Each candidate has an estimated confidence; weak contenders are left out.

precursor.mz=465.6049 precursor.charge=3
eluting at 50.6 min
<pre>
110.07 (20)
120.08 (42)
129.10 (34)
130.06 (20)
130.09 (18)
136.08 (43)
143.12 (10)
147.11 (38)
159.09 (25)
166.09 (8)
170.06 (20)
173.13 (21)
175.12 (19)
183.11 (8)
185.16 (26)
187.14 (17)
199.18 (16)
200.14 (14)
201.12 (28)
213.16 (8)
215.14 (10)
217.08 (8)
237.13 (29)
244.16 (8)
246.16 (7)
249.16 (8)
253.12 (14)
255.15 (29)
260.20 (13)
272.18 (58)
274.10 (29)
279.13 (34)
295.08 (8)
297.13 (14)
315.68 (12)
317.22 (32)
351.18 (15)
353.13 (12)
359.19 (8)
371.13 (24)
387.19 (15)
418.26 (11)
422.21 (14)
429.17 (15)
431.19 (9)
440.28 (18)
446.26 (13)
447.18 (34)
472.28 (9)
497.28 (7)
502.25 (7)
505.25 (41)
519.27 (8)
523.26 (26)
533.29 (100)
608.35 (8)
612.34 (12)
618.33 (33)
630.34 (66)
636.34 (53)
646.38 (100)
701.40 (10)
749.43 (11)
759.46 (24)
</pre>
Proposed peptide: VHNATLILSEGLK, 0.99
Modifications: none | Theoretical neutral mass: 1393.7929 Da | Precursor error: -0.0 ppm | Cleavages seen: 11 of 12 | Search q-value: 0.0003 | Protein: Glycine dehydrogenase (decarboxylating), mitochondrial (GLDC, P23378) | Protein's organism: Homo sapiens | Precursor neutral mass: 1393.793 Da
Labelled peaks: {"110.07": "immonium H", "129.10": "y1-H2O+", "130.09": "y1-NH3+", "147.11": "y1+", "237.13": "b2+", "260.20": "y2+", "274.10": "int. SEG", "317.22": "y3+", "351.18": "b3+", "387.19": "int. LSEG", "422.21": "b4+", "446.26": "y4+", "505.25": "b5-H2O+", "523.26": "b5+", "533.29": "y5+", "608.35": "a6+", "618.33": "b6-H2O+", "636.34": "b6+", "646.38": "y6+", "749.43": "b7+", "759.46": "y7+"}

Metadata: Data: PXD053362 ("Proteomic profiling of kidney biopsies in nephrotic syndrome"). Source organism: Homo sapiens. FFPE biopsy sections laser-microdissected (glomeruli, tubulointerstitium); SDS lysis with ultrasonication, S-Trap trypsin digestion, Oligo R3 desalting; nanoLC on CSH C18 column with UltiMate 3000 coupled to Orbitrap Exploris 480, label-free DDA, MaxQuant. The sample: material: laser-microdissected kidney biopsy tissue (FFPE); clinical group: idiopathic nephrotic syndrome. Digested with trypsin. Precursors were fragmented using HCD; instrument: Orbitrap Exploris 480.